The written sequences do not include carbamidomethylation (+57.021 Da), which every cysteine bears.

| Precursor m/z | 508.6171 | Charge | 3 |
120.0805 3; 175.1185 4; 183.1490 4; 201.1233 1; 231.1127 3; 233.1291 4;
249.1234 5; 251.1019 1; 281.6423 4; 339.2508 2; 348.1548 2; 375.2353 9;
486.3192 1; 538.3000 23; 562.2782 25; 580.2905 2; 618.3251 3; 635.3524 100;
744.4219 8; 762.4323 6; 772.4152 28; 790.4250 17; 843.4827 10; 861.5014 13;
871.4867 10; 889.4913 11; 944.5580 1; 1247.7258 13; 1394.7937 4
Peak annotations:
ion	m/z
y1	175.1185
y3	375.2353
y4	538.3000
y5	635.3524
y8	944.5580
y10	1247.7258
y11	1394.7937
b4	580.2905
b6	790.4250
b7	889.4913
y5-NH3	618.3251
b4-H2O	562.2782
b4-H2O++	281.6423
b6-H2O	772.4152
b7-H2O	871.4867
a2	249.1234
a6	762.4323
a7	861.5014
int(SI)	201.1233
int(YS)	251.1019
int(PYS)	348.1548
immonium F	120.0805
Match: EFFRPLVPYSIR [99%]
Mods: none
Elemental formula: C74H110N18O17
Calculated monoisotopic mass: 1522.8296 Da
Explained intensity: 90%
Cleavages seen: 8 of 11
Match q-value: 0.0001
Source protein: Probable RNA-binding protein 19 (LOC113499013, A0A7E5W3E5)
Observed mass: 1522.829 Da
Order not shown by the fragments: F3-R4, P5-L6, S10-I11

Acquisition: Species listed for the study: Spodoptera frugiperda and Trichoplusia ni. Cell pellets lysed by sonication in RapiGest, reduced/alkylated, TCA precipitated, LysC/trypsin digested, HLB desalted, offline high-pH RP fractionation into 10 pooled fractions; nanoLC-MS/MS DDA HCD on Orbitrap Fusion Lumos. The sample: strain: High Five; material: cells; extract: tryptic peptides, high pH reversed-phase prefractionated; method: MaxQuant Andromeda peak list, HCD FTMS. Protein digestion was performed with trypsin. Fragment peaks have been charge-reduced to 1+ wherever their charge could be determined.